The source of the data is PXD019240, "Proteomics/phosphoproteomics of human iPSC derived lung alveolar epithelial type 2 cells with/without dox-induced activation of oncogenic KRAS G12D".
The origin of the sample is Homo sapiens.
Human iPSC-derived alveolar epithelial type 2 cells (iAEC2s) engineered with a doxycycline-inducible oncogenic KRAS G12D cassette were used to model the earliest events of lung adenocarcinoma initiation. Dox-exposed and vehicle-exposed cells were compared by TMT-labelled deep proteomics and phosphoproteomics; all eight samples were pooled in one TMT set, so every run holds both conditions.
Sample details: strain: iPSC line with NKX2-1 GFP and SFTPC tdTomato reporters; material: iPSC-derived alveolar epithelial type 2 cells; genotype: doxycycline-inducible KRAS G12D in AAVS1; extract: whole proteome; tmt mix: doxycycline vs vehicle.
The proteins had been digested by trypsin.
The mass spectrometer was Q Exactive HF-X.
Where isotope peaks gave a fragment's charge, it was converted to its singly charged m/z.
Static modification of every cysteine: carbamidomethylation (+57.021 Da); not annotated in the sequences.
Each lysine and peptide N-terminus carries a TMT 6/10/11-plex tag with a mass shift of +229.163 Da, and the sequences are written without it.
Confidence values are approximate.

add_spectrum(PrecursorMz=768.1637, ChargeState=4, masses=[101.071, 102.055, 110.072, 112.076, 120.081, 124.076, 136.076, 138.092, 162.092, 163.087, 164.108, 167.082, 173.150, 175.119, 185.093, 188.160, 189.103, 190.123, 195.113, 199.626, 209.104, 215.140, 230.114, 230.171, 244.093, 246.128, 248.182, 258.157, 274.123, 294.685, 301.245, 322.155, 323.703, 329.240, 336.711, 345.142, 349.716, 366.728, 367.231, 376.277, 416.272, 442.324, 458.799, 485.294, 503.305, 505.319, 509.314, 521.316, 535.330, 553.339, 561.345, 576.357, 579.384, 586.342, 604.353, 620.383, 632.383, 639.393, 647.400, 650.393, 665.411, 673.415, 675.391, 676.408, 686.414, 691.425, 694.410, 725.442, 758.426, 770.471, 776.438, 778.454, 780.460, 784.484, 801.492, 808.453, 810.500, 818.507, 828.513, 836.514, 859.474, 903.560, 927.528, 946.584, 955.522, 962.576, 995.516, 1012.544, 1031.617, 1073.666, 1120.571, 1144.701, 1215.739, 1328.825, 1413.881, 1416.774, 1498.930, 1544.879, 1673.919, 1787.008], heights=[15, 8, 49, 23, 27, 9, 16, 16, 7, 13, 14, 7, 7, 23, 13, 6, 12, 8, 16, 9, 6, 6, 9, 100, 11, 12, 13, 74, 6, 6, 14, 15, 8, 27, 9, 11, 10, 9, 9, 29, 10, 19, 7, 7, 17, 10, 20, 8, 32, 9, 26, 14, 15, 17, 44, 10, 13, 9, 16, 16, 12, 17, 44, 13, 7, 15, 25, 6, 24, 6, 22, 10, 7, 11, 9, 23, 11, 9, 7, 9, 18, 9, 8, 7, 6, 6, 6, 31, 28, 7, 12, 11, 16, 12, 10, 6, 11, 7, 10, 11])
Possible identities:
1. VSSTATTQDVIETLAEKFRPDM[+15.9949]R	90%
Molecular formula: C126[13C]8H223N33[15N]2O44S | Explained intensity: 38% | Backbone bonds with an ion: 9 of 22 | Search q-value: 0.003 | Protein: Afadin (AFDN, P55196) | Organism: Homo sapiens | Observed mass: 3068.626 Da | Stretches of unproven order: T7-D9, V10-D21
Ion assignments: Q immonium at 101.071 | E immonium at 102.055 | F immonium at 120.081 | y_1 at 175.119 | intact tag at 230.171 | y_2-CH4SO at 258.157 | a_1 at 301.245 | y_2 at 322.155 | b_1 at 329.240 | internal TQD at 345.142 | b_2 at 416.272 | b_3-H2O at 485.294 | b_3 at 503.305 | a_4 at 576.357 | b_4-H2O at 586.342 | b_4 at 604.353 | b_5 at 675.391 | b_6-H2O at 758.426 | b_6 at 776.438 | b_7-H2O at 859.474 | b_9 at 1120.571 | y_11-CH4SO at 1544.879 | y_12-CH4SO at 1673.919 | y_13-CH4SO at 1787.008